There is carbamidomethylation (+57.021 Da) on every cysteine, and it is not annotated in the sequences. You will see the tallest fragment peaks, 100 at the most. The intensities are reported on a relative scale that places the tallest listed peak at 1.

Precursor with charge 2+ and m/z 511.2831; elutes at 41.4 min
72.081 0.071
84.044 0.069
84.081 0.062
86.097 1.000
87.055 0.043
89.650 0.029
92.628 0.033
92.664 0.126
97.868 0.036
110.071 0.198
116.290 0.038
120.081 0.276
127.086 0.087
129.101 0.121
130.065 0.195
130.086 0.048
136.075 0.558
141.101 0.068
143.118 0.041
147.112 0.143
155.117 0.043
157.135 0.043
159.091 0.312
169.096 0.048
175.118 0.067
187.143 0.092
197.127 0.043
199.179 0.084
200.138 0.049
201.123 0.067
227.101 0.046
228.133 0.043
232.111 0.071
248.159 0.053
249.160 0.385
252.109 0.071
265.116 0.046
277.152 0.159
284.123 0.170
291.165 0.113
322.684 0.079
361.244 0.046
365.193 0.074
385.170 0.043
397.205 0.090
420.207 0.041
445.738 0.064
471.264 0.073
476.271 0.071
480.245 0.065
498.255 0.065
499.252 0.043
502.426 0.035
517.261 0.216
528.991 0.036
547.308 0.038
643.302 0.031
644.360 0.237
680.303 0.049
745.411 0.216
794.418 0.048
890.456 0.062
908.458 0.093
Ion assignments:
147.112,y1
248.159,y2
361.244,y3
476.271,y4
547.308,y5
644.360,y6
322.684,y6²⁺
745.411,y7
908.458,y8
277.152,b2
129.101,y1-H2O
130.086,y1-NH3
890.456,y8-H2O
445.738,y8-H2O²⁺
643.302,b6-H2O
249.160,a2
141.101,internal-PA-CO
169.096,internal-PA
265.116,internal-YT
284.123,internal-PAD
385.170,internal-TPAD
397.205,internal-PADL
498.255,internal-PADLT
84.081,immonium K-NH3
86.097,immonium L/I
136.075,immonium Y
Putative IDs: {"IYTPADLTK": "99%"}
Formula: C47H76N10O15
Calculated monoisotopic mass: 1020.5492 Da
Precursor error: +2.4 ppm
Residues whose order the peaks leave open: none

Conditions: The material is from Homo sapiens. Experimental condition: material: saliva. The sample was digested using trypsin. These are HCD spectra acquired on Q Exactive.